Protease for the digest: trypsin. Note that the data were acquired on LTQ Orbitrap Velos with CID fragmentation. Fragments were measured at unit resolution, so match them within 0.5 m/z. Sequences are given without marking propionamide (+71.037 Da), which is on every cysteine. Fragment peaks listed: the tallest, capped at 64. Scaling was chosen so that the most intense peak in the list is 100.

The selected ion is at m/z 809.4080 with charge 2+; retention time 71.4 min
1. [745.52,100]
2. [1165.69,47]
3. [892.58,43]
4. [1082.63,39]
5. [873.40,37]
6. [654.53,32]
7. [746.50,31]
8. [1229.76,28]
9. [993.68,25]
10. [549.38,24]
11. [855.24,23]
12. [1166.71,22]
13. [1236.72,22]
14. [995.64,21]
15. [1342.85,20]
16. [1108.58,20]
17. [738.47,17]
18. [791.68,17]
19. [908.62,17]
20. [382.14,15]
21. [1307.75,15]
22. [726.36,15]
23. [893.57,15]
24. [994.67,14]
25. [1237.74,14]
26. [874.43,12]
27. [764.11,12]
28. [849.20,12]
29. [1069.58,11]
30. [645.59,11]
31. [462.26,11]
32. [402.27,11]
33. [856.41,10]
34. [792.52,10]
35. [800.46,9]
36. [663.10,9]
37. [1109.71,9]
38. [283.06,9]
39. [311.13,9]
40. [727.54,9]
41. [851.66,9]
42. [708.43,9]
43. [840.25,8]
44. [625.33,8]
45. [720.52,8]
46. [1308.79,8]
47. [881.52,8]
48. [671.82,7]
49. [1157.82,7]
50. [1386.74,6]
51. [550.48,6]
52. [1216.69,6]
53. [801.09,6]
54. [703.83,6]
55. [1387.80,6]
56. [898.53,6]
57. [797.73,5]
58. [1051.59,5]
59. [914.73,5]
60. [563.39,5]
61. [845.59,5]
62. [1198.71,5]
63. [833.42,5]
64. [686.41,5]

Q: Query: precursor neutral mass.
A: 1616.801 Da, found by subtracting 1.00728 from the m/z and multiplying the difference by 2.

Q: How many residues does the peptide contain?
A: Residues: 15.

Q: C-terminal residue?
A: That is arginine (R).

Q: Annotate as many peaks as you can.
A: y(4) 402.27, y(5) +F 549.38, y(7) +PV 745.52, y(8) +F 892.58, y(9) +T 993.68, y(10) +D 1108.58, y(11) +G 1165.69, y(12) +A 1236.72, y(13) +A 1307.75, y(13)(2+) 654.53, b(2) +YF 311.13, b(3) +A 382.14, b(6) +AGD 625.33, b(7) +T 726.36, b(8) +F 873.40, b(10) +PV 1069.58, b(11) +F 1216.69, b(13) +GL 1386.74, y(13)-18(2+) 645.59, b(7)-18 708.43, b(10)-18 1051.59, b(11)-18 1198.71, a(2) 283.06, precursor-18(2+) 800.46, y(5) isotope 550.48, b(7) isotope 727.54, y(7) isotope 746.50, b(8) isotope 874.43, y(8) isotope 893.57, y(9) isotope 994.67, y(10) isotope 1109.71, y(11) isotope 1166.71, y(12) isotope 1237.74, y(13) isotope 1308.79, b(13) isotope 1387.80

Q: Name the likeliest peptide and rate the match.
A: YFAAGDTFPVFGLGR 0.99